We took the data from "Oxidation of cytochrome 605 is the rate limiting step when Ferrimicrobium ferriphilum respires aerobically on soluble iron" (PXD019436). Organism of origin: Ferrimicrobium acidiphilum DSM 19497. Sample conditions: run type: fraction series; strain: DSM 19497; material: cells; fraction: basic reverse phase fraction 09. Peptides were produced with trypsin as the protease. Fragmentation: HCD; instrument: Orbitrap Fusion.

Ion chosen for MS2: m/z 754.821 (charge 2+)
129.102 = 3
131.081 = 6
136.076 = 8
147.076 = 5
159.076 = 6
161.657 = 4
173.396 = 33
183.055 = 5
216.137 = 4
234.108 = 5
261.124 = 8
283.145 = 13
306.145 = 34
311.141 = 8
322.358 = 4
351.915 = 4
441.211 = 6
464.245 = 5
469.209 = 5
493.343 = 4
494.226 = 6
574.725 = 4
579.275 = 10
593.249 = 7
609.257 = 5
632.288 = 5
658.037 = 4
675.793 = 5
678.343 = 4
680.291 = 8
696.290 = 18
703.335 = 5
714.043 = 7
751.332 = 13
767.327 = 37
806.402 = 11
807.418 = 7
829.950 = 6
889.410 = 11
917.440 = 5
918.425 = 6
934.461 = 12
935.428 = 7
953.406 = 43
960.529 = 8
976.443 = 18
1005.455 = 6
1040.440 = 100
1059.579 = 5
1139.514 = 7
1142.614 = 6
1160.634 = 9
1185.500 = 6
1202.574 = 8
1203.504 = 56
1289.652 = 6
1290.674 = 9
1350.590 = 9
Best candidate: SAFYSWASN[+0.9840]M[+15.9949]EAK
Reliability: almost certain, 98%
Mods: deamidation on N9 and oxidation on M10 | Calculated monoisotopic mass: 1507.6289 Da | Intensity explained: 61% | Cleavages seen: 8 of 12 | Protein: cytochrome-c oxidase (ctaC2, A0A0D8FR91) | Measured neutral mass: 1507.627 Da
Interpreted peaks: 494.226 (y4); 609.257 (y5 +N[+0.9840]); 696.290 (y6 +S); 767.327 (y7 +A); 953.406 (y8 +W); 1040.440 (y9 +S); 1203.504 (y10 +Y); 675.793 (y11(2+) +F); 159.076 (b2 +SA); 306.145 (b3 +F); 469.209 (b4 +Y); 129.102 (y1-18); 632.288 (y6-64); 889.410 (y8-64); 976.443 (y9-64); 1185.500 (y10-18); 593.249 (y10-18(2+)); 131.081 (a2); 441.211 (a4); 283.145 (internal-FY-28); 311.141 (internal-FY); 136.076 (Y immonium)